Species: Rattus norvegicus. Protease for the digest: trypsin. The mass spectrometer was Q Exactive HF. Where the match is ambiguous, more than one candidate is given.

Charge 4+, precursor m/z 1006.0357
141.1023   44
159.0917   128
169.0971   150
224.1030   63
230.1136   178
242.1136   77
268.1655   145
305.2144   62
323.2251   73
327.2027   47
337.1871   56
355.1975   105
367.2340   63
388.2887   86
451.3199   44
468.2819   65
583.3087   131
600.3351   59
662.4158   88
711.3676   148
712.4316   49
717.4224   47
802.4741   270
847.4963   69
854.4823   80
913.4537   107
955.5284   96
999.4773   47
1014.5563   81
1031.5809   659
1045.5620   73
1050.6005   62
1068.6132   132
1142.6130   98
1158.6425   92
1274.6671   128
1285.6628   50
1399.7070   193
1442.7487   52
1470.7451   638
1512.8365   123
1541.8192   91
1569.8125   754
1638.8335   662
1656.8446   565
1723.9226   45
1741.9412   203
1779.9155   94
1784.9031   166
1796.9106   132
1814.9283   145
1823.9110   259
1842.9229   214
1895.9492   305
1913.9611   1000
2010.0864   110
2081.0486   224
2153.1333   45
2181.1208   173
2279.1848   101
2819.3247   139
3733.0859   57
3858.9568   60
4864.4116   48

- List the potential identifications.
  * [+304.2071]-INNAHTIGC[+57.0215]NAVSWAPAVVPGSLIDQPSGQK[+304.2071]PN - 99%

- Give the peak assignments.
  b15 at 1913.9611; b12 at 1569.8125; b13-H2O at 1638.8335; y7 at 1031.5809; b11 at 1470.7451; b13 at 1656.8446; b15-H2O at 1895.9492; int(PSGQK[+304.2071]) at 802.4741; b14 at 1842.9229; y14 at 1741.9412; b10 at 1399.7070; y2 at 230.1136; b18 at 2181.1208; int(AP) at 169.0971; int(PAV) at 268.1655; a14 at 1814.9283; b7 at 1068.6132; int(PGSLID) at 583.3087; Imm-W at 159.0917; y9 at 1274.6671; b14-NH3++ at 913.4537; int(PGSL) at 355.1975; y8-NH3 at 1142.6130; b6 at 955.5284; a12 at 1541.8192; y3 at 662.4158; y7-NH3 at 1014.5563; b5 at 854.4823; int(PGS) at 242.1136; y5 at 847.4963; int(PGSLI) at 468.2819; int(PGS-H2O) at 224.1030; int(PAVV) at 367.2340; b7-H2O at 1050.6005; tag ion at 305.2144; a11 at 1442.7487; b9 at 1285.6628; b4 at 717.4224; y14-H2O at 1723.9226; a18 at 2153.1333; int(AP-CO) at 141.1023

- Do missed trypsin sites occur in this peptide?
  Zero.

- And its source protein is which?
  Protein SEC13 homolog (Sec13, Q5XFW8), residues 145 to 177.